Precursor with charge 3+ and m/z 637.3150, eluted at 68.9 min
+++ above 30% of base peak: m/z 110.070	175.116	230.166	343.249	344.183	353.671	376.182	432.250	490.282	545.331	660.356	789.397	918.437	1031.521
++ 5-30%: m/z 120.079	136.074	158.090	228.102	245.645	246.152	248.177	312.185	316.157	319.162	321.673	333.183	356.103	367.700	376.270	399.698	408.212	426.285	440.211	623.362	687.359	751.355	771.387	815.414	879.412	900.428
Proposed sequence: [+229.1629]-LM[+15.9949]M[+15.9949]NQLEEDLVSAR, 99%
Modified residues: a TMT 6/10/11-plex tag on the N-terminus, oxidation on M2 and oxidation on M3 | Molecular formula: C76[13C]4H137N20[15N]O28S2 | Calculated mass: 1908.9488 Da | Mass error: -13.4 ppm | Matched intensity: 64% | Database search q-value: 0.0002 | Protein match: Citron Rho-interacting kinase (Cit, P49025) | Residues: 565-578 | Organism: Mus musculus | Measured neutral mass: 1908.923 Da
Annotated peaks: 158.090 [y1-NH3], 175.116 [y1], 230.166 [cleaved tag], 246.152 [y2], 316.157 [y3-NH3], 333.183 [y3], 343.249 [b1], 426.285 [b2-CH4SO], 432.250 [y4], 490.282 [b2], 545.331 [y5], 660.356 [y6], 687.359 [b4-CH4SO], 751.355 [b4], 771.387 [y7-H2O], 789.397 [y7], 815.414 [b5-CH4SO], 879.412 [b5], 900.428 [y8-H2O], 918.437 [y8], 1031.521 [y9]

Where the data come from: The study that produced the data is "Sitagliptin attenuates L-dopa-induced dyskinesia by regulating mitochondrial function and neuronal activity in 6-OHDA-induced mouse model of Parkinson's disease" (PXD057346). Sample source (organism): Mus musculus. Experimental condition: run type: fraction series; material: striatum; mixed conditions: vehicle + L-dopa and sitagliptin + L-dopa; fraction: fraction 05. Proteolytic enzyme: trypsin. How were the spectra acquired? On Orbitrap Exploris 240, using HCD.